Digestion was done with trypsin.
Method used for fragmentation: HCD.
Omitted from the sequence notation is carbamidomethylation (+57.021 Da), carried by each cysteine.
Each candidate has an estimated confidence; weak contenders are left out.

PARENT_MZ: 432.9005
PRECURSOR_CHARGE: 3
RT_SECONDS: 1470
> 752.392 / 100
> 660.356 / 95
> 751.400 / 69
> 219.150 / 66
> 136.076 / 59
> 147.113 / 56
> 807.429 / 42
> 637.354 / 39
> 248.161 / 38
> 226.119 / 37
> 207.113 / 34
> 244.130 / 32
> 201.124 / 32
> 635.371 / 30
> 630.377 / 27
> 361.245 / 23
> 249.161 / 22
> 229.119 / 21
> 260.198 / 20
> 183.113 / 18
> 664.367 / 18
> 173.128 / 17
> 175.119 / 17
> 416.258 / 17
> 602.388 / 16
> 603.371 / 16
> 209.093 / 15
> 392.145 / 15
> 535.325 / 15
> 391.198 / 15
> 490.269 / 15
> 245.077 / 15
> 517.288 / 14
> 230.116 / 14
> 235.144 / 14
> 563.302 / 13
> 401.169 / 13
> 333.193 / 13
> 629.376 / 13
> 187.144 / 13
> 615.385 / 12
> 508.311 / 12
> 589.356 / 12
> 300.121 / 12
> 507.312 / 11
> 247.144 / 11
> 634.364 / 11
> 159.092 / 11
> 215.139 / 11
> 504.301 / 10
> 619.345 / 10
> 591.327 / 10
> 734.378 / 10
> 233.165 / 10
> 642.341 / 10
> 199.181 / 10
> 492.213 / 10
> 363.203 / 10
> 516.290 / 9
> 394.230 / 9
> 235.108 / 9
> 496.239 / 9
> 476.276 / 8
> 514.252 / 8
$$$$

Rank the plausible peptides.
FVDKFPSDTIK
Confidence: very strong
Other possibilities: n/a

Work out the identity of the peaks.
147.11 [y1] | 219.15 [a2] | 247.14 [b2] | 260.20 [y2] | 300.12 [int(PSD)] | 361.25 [y3] | 391.20 [int(DKF)] | 401.17 [int(PSDT)] | 476.28 [y4] | 490.27 [b4] | 514.25 [int(PSDTI)] | 563.30 [y5] | 642.34 [y6-H2O] | 660.36 [y6] | 734.38 [b6] | 807.43 [y7]

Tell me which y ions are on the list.
y1, y2, y3, y4, y5, y6 and y7.

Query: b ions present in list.
b2, b4 and b6.